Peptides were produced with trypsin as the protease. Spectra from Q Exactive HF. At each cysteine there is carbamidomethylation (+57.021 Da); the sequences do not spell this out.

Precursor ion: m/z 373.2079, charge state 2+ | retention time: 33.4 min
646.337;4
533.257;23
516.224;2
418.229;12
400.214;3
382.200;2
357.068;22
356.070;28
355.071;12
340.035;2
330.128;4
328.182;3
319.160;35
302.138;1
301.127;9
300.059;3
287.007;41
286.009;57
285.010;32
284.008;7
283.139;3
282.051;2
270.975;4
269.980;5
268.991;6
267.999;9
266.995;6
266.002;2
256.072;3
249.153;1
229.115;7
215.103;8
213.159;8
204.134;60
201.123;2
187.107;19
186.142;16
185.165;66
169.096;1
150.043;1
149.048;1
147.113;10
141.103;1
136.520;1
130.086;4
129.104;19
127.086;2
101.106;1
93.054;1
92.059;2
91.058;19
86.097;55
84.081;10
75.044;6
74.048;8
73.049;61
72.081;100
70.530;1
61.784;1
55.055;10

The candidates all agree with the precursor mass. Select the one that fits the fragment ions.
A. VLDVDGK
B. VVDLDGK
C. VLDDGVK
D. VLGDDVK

VLDVDGK, option A. Matches (b and y ions) = 8 for A, 4 for B, 6 for C and 4 for D.

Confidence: firm
Ion assignments:
ion	m/z
V immonium	72.081
K-NH3 immonium	84.081
L/I immonium	86.097
K immonium	101.106
y1-NH3+	130.086
y1+	147.113
a2+	185.165
y2-NH3+	187.107
y2+	204.134
b2+	213.159
internal DV	215.103
y3-NH3+	302.138
y3+	319.160
b3+	328.182
internal DVD	330.128
y4-H2O+	400.214
y4+	418.229
y5-NH3+	516.224
y5+	533.257
y6+	646.337